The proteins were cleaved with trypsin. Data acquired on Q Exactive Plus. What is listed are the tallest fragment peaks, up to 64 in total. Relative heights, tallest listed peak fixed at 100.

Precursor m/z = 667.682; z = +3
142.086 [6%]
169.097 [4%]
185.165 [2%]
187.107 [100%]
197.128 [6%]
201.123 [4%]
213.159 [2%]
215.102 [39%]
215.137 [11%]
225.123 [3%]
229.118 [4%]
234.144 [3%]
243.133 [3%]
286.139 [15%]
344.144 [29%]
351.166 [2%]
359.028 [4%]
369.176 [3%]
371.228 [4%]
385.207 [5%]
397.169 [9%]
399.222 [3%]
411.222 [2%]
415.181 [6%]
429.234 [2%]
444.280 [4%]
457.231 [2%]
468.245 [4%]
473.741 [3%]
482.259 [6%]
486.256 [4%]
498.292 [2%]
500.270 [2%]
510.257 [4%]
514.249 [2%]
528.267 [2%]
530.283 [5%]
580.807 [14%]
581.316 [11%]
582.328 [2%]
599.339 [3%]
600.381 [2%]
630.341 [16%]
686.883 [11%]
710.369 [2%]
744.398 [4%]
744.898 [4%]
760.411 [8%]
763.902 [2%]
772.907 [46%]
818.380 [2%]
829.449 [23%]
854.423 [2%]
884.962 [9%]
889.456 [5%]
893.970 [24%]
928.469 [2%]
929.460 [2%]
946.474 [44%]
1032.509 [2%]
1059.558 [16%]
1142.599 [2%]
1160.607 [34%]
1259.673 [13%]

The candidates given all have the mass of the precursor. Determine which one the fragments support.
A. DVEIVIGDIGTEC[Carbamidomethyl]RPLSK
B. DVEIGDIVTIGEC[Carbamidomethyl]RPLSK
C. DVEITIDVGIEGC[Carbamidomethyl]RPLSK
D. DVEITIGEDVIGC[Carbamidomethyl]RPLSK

DVEIGDIVTIGEC[Carbamidomethyl]RPLSK (B). Match counts for b and y ions: 13 for A, 22 for B, 14 for C and 10 for D.

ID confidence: 99%
Ion assignments: 185.165 [internal IV-CO] | 187.107 [a2] | 197.128 [internal TI-H2O] | 201.123 [internal VT] | 213.159 [internal IV] | 215.102 [b2] | 215.137 [internal TI] | 225.123 [internal EI-H2O] | 229.118 [internal VE] | 234.144 [y2] | 243.133 [internal EI] | 286.139 [internal IGD] | 344.144 [b3] | 371.228 [internal VTIG] | 385.207 [internal GDIV] | 399.222 [internal VEIG] | 415.181 [internal EIGD] | 429.234 [a4] | 444.280 [y4] | 457.231 [b4] | 473.741 [y8^2] | 486.256 [a5] | 514.249 [b5] | 530.283 [y9^2] | 580.807 [y10^2] | 600.381 [y5] | 630.341 [y11^2] | 686.883 [y12^2] | 744.398 [y13^2] | 744.898 [y13^2 isotope] | 760.411 [y6] | 763.902 [y14-H2O^2] | 772.907 [y14^2] | 829.449 [y15^2] | 884.962 [y16-H2O^2] | 889.456 [y7] | 893.970 [y16^2] | 928.469 [y8-H2O] | 946.474 [y8] | 1059.558 [y9] | 1142.599 [y10-H2O] | 1160.607 [y10] | 1259.673 [y11]